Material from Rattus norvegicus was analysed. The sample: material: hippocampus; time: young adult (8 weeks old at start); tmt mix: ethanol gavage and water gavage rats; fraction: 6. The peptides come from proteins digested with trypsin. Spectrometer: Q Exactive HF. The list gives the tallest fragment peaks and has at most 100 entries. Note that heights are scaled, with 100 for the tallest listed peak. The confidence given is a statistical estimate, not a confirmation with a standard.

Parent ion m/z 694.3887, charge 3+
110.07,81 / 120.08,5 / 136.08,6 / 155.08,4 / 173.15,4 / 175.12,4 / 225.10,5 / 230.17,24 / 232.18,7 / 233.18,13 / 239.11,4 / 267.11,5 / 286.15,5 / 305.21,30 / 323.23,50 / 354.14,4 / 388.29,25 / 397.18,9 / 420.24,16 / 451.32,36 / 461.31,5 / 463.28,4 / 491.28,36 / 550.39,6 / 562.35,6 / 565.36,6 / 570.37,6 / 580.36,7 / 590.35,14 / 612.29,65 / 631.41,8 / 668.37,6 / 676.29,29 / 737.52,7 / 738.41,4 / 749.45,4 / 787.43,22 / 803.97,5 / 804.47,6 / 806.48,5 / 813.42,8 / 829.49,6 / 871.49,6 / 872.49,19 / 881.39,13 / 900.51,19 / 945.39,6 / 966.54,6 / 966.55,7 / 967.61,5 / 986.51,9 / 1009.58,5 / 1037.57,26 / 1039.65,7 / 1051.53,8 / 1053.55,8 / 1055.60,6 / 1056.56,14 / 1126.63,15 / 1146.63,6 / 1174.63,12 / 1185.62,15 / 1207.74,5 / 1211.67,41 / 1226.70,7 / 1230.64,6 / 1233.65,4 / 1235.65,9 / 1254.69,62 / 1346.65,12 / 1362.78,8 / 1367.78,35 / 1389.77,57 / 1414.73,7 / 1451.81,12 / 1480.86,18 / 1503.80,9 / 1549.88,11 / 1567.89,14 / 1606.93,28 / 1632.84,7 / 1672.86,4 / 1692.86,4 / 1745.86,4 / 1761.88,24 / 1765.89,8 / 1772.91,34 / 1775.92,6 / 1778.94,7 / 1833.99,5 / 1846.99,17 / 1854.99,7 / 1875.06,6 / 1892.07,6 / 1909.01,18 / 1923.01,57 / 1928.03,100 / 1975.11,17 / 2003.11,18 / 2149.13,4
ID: [TMTpro]-K[TMTpro]C[Carbamidomethyl]PTDYQEK[TMTpro]
Confidence: probable, 90%
Mass error: -0.1 ppm
Explained intensity: 7%
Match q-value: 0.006
Taxon: Rattus norvegicus
Peak labels: y1 (451.32); tag ion (305.21); y5 (986.51); y2 (580.36); b1 (737.52); y2-H2O (562.35); Y immonium (136.08); y4 (871.49)